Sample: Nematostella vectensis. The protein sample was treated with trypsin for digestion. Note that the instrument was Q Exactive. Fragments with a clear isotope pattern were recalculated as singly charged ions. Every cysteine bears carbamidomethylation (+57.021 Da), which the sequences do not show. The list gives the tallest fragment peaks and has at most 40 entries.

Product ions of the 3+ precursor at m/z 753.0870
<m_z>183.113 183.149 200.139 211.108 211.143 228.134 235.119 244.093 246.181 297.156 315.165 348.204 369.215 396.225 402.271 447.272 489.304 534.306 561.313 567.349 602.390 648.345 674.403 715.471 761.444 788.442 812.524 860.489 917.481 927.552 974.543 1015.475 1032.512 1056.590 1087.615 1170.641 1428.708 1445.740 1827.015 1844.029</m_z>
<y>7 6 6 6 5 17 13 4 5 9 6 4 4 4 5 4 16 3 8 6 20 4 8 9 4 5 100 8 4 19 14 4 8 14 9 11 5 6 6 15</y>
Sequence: LNSVPHIVNLNEDPLLSGVVK
P(correct): 99%
Other contenders: none
Modified residues: none
Bond coverage: 14 of 20
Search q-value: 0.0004
Protein: Kinesin-like protein 6 (NEMVEDRAFT_v1g245960, A7SL10)
Residues: 449-469
Annotation:
183.149,int(PL-CO)
200.139,a2
211.108,b2-NH3
211.143,int(PL)
228.134,b2
235.119,int(PH)
244.093,int(NE)
246.181,y2
297.156,b3-H2O
315.165,b3
348.204,int(PHI)
396.225,b4-H2O
402.271,y4
447.272,int(VPHI)
489.304,y5
561.313,int(PHIVN)
567.349,int(PLLSGV)
602.390,y6
648.345,b6
674.403,int(PHIVNL)
715.471,y7
812.524,y8
927.552,y9
974.543,b9
1056.590,y10
1170.641,y11
1428.708,b13-NH3
1445.740,b13
1827.015,y17-NH3
1844.029,y17